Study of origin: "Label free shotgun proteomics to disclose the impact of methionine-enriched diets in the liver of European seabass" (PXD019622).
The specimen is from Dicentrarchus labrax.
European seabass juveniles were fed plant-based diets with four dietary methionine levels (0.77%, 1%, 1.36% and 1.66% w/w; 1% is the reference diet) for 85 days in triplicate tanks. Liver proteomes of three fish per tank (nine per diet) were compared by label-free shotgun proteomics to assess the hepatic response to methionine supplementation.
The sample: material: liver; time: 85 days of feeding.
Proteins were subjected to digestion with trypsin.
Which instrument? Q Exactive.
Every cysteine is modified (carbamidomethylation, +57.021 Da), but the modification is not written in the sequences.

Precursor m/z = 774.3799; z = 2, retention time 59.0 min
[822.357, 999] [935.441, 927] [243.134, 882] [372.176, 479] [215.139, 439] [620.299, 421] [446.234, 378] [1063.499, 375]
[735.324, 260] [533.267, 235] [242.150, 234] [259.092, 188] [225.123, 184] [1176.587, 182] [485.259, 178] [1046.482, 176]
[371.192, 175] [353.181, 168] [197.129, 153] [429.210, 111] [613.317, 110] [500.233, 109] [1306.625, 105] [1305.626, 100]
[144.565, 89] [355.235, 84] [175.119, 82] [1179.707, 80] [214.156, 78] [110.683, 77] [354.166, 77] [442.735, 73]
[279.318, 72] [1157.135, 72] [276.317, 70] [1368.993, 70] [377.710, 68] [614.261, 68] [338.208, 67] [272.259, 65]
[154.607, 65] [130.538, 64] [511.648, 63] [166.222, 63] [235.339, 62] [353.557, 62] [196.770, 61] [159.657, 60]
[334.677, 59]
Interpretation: LEELQLSDSSPSSR
Probability: 99%
PTMs: none
Error: -1.4 ppm
Intensity explained: 83%
Source protein: Myotubularin (mtm1, A0A8C4GX71)
Position in protein: 567-580
Taxon: Dicentrarchus labrax
Residues whose order the peaks leave open: L1-E2, P11-S13
Fragment annotation: 822.357 [y(8)+], 935.441 [y(9)+], 243.134 [b(2)+], 372.176 [b(3)+], 215.139 [a(2)+], 620.299 [y(6)+], 446.234 [y(4)+], 1063.499 [y(10)+], 735.324 [y(7)+], 533.267 [y(5)+], 242.150 [internal LQ], 259.092 [internal EE], 225.123 [b(2)-H2O+], 1176.587 [y(11)+], 485.259 [b(4)+], 1046.482 [y(10)-NH3+], 371.192 [internal ELQ], 353.181 [internal ELQ-H2O], 429.210 [y(4)-NH3+], 613.317 [b(5)+], 500.233 [internal EELQ], 1306.625 [y(12)+ isotope], 1305.626 [y(12)+], 355.235 [internal LQL], 175.119 [y(1)+], 214.156 [internal LQ-CO], 354.166 [b(3)-H2O+]